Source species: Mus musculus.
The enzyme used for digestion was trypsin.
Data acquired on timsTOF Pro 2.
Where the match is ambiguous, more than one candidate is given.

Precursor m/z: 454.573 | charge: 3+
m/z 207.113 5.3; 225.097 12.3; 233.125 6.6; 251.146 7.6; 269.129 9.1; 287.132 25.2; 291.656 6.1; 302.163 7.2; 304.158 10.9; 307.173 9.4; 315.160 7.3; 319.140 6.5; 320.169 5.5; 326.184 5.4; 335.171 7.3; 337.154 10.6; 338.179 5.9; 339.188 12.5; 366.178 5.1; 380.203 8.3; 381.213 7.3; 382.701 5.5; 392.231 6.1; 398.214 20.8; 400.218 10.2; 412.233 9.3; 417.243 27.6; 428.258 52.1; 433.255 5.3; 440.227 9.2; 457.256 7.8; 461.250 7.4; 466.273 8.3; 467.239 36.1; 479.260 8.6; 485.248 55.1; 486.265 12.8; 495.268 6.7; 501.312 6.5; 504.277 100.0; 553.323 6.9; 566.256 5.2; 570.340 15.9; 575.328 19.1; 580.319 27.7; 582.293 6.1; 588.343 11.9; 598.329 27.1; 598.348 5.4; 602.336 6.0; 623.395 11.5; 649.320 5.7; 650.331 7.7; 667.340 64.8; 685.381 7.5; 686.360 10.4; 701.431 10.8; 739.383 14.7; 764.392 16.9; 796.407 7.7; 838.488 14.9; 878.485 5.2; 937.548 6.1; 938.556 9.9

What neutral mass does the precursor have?
With 1.00728 as the proton mass, (m/z − 1.00728) × 3 = 1360.697 Da.

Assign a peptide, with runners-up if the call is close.
FIHSLPYSLER, probability 99%

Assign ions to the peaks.
225.097 → internal HS
287.132 → y2-NH3
304.158 → y2
320.169 → internal IHS-H2O
338.179 → internal IHS
339.188 → b6-H2O++
380.203 → b3-H2O
382.701 → y6++
398.214 → b3
400.218 → y3-NH3
417.243 → y3
457.256 → a4
467.239 → b4-H2O
485.248 → b4
486.265 → y4-H2O
504.277 → y4
570.340 → a5
580.319 → b5-H2O
598.329 → b5
649.320 → y5-H2O
667.340 → y5
764.392 → y6

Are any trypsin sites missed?
None present.

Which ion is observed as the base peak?
m/z 504.277, ion y4, the last 4 residues (SLER), charge 1+.

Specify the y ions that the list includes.
y2, y3, y4, y5 and y6.

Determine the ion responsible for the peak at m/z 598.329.
The m/z 598.329 peak is b5, meaning the first 5 residues (FIHSL), charge 1+.